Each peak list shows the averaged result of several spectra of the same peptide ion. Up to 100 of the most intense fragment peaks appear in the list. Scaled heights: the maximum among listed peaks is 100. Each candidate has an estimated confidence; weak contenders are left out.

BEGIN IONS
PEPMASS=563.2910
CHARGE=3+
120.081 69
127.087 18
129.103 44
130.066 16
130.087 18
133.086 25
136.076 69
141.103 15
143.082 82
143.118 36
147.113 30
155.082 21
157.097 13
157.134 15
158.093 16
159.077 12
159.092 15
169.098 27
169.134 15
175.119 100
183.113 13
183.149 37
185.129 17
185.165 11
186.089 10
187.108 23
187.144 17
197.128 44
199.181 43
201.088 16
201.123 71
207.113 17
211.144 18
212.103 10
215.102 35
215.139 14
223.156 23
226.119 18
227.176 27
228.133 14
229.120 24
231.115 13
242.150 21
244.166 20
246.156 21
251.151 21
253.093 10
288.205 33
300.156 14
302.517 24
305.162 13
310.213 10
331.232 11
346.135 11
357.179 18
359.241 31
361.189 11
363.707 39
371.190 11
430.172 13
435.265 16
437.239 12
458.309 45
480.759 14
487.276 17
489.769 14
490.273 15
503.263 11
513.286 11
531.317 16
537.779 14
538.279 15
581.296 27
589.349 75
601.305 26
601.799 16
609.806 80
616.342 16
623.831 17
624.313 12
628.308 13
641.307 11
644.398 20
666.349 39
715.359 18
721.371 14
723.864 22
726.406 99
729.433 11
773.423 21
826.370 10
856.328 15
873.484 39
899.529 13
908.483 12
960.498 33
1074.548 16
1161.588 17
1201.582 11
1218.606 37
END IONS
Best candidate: AAVDLGSNSFHMVIAR
Reliability: very strong, 99%
Other candidates: none found
PTMs: none
Intensity explained: 50%
Taxon: Escherichia coli
Peak labels: y1 at 175.119, y2 at 246.156, y3 at 359.241, y4 at 458.309, y5 at 589.349, y6 at 726.406, y6(2+) at 363.707, y7 at 873.484, y7(2+) at 437.239, y8 at 960.498, y8(2+) at 480.759, y9 at 1074.548, y9(2+) at 537.779, y10 at 1161.588, y10(2+) at 581.296, y11 at 1218.606, y11(2+) at 609.806, y12(2+) at 666.349, y13(2+) at 723.864, b2 at 143.082, b3 at 242.150, b4 at 357.179, y1-NH3 at 158.093, y11-NH3 at 1201.582, y13-NH3(2+) at 715.359, int IA-CO at 157.134, int IA at 185.129, int VD-CO at 187.108, int DL-CO at 201.123, int VD at 215.102, int DL at 229.120, int MV at 231.115, int GSNS at 346.135, imm(F) at 120.081, y9(2+) iso1 at 538.279

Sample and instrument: Sample source (organism): Escherichia coli. Fragmentation method: HCD.